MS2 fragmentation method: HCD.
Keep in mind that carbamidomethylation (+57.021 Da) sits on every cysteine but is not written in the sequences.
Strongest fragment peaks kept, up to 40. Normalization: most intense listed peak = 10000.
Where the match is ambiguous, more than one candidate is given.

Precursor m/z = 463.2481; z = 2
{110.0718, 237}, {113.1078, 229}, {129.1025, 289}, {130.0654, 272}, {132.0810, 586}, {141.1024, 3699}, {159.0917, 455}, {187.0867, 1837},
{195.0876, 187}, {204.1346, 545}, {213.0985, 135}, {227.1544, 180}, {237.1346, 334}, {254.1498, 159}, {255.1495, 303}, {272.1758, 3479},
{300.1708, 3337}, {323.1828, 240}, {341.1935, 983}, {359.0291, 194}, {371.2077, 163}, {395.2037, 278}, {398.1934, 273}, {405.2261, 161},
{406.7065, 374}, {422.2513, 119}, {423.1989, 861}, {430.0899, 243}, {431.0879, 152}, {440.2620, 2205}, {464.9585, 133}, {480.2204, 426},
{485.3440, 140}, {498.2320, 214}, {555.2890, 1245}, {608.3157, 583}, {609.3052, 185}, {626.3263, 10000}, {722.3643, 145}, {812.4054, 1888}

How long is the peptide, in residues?
Residues: 8.

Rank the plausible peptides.
LWADVHGK
Certainty: 99%

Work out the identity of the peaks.
imm. H (110.0718), y1-18 (129.1025), imm. W (159.0917), HG internal (195.0876), y2 (204.1346), VH internal (237.1346), a2 (272.1758), b2 (300.1708), y3-18 (323.1828), y3 (341.1935), b3 (371.2077), y7-17^2 (398.1934), y7^2 (406.7065), y4-18 (422.2513), ADVH internal (423.1989), y4 (440.2620), y5 (555.2890), y6-18 (608.3157), y6-17 (609.3052), y6 (626.3263), b6 (722.3643), y7 (812.4054)

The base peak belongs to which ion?
m/z 626.3263 is due to y6, that is, the last 6 residues (ADVHGK), charge 1+.

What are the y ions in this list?
y2, y3, y4, y5, y6 and y7.

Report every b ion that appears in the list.
b2, b3 and b6.

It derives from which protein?
T-complex protein 10A homolog 1 (TCP10L, Q8TDR4), residues 67 to 74.